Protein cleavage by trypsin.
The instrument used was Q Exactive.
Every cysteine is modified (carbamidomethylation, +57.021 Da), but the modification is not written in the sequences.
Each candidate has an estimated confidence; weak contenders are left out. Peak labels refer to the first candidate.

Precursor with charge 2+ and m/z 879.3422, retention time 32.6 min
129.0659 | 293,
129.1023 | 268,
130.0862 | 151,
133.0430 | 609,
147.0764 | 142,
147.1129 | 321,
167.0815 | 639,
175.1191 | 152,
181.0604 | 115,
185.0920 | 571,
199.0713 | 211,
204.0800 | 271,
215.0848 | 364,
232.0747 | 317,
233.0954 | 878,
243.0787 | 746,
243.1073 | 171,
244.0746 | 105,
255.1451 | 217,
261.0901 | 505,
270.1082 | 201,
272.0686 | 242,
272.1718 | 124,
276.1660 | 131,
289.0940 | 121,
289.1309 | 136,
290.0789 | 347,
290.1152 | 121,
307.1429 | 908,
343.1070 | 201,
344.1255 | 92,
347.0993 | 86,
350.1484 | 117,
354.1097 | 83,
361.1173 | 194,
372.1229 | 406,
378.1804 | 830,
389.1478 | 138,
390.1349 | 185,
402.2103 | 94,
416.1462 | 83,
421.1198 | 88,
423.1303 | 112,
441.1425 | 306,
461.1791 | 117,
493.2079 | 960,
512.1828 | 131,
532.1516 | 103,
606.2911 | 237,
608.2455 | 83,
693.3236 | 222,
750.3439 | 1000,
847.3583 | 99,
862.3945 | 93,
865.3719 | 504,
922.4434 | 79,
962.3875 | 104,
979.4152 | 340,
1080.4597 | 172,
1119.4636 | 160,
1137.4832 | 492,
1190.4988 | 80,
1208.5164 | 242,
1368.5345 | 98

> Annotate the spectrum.
mz,ion
147.11,y1+
307.14,y2+
378.18,y3+
493.21,y4+
606.29,y5+
693.32,y6+
750.34,y7+
865.37,y8+
979.42,y9+
1080.46,y10+
1137.48,y11+
1208.52,y12+
261.09,b2+
390.13,b3+
129.10,y1-H2O+
130.09,y1-NH3+
289.13,y2-H2O+
290.12,y2-NH3+
847.36,y8-H2O+
962.39,y9-NH3+
1119.46,y11-H2O+
1190.50,y12-H2O+
243.08,b2-H2O+
372.12,b3-H2O+
532.15,b4-H2O+
233.10,a2+
129.07,internal AG
204.08,internal CA-CO
232.07,internal CA
272.07,internal EC-H2O
289.09,internal CAG
290.08,internal EC
343.11,internal ECA-H2O
347.10,internal DAC
361.12,internal ECA
421.12,internal MEC
133.04,imm C(cam)

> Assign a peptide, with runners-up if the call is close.
EMECAGTNDGSIDACK
Certainty: 99%
Competing matches: none found